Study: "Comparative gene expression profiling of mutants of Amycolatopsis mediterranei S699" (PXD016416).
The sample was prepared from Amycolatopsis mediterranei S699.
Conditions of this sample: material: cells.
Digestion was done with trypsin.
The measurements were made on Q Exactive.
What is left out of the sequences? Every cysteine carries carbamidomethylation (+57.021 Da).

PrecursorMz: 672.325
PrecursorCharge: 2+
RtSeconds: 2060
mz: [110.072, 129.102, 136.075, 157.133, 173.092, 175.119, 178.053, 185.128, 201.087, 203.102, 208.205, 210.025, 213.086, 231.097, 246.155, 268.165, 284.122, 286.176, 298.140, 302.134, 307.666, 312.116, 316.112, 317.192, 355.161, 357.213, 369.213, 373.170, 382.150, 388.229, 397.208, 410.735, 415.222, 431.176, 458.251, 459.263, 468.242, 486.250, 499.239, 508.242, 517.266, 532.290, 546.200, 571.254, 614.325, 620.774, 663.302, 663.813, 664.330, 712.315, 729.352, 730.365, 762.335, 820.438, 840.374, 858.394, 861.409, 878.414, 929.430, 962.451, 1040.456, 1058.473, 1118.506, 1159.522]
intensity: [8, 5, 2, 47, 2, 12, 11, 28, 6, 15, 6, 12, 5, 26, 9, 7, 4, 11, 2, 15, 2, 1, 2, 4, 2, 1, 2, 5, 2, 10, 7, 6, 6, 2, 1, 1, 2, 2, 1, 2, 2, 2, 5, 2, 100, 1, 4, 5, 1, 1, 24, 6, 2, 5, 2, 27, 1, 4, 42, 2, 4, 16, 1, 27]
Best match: AITEAEDPEAAAR
Confidence: 99%
Theoretical neutral mass: 1342.6365 Da
Share of listed intensity explained: 82%
Bond coverage: 10 of 12
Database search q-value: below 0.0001
Protein: Thiamine-phosphate synthase (thiE, A0A9R0UDN1)
Species: Amycolatopsis mediterranei
Precursor neutral mass: 1342.635 Da
Fragment annotation:
- y6, 614.325
- a2, 157.133
- y9, 929.430
- b2, 185.128
- y11, 1159.522
- y8, 858.394
- internal TE, 231.097
- y7, 729.352
- y10, 1058.473
- internal TE-28, 203.102
- internal TEA, 302.134
- y1, 175.119
- b3, 286.176
- y4, 388.229
- y2, 246.155
- b4-18, 397.208
- b3-18, 268.165
- b4, 415.222
- internal EA, 201.087
- prec-17^2, 663.813
- internal DP, 213.086
- y3, 317.192
- internal TEA-18, 284.122
- y10-18, 1040.456
- y8-18, 840.374
- internal EA-28, 173.092
- b5-18, 468.242
- internal AED, 316.112
- internal TEAE, 431.176
- y11-18^2, 571.254
- b5, 486.250
- internal PEA, 298.140
- y6^2, 307.666
- b7-18, 712.315